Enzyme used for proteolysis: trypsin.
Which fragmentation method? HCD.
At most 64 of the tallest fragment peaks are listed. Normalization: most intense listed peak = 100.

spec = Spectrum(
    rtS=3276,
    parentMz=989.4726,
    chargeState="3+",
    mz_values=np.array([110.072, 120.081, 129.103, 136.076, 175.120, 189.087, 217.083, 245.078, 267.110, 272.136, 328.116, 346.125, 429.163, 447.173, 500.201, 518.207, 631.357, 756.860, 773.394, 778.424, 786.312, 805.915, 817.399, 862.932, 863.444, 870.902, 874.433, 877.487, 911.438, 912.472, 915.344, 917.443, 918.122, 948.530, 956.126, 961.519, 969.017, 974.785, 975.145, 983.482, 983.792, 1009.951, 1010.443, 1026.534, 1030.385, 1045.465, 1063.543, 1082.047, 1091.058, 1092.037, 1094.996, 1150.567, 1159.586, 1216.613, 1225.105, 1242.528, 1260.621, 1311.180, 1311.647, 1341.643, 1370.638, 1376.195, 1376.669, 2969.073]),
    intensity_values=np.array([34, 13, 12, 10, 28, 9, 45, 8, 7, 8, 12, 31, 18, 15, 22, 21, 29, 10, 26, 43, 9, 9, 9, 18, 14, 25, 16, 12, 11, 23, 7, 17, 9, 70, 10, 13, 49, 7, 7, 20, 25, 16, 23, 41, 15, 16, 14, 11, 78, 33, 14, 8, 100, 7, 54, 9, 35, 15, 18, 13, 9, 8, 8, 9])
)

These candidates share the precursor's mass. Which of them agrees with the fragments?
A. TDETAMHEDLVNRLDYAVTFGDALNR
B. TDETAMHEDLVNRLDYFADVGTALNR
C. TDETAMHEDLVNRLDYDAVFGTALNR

Final answer: C, TDETAMHEDLVNRLDYDAVFGTALNR. Matched b and y ions per candidate: 21 for A, 22 for B and 28 for C.

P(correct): 99%
Peaks accounted for:
110.072 imm. H
120.081 imm. F
136.076 imm. Y
175.120 y1
189.087 a2
217.083 b2
245.078 DE internal
267.110 HE internal
272.136 y2-17
328.116 b3-18
346.125 b3
429.163 b4-18
447.173 b4
500.201 b5-18
518.207 b5
631.357 y6
778.424 y7
786.312 b7
805.915 y14(2+)
862.932 y15(2+)
870.902 b15(2+)
874.433 y23(3+)
877.487 y8
912.472 y16(2+)
915.344 b8
917.443 y24(3+)
948.530 y9
969.017 y17(2+)
983.482 precursor-18(3+)
983.792 precursor-17(3+)
1009.951 b17(2+)
1026.534 y18(2+)
1030.385 b9
1045.465 b18(2+)
1063.543 y10
1082.047 y19-18(2+)
1091.058 y19(2+)
1094.996 b19(2+)
1150.567 y20-18(2+)
1159.586 y20(2+)
1225.105 y21(2+)
1242.528 b11
1260.621 y22(2+)
1341.643 y12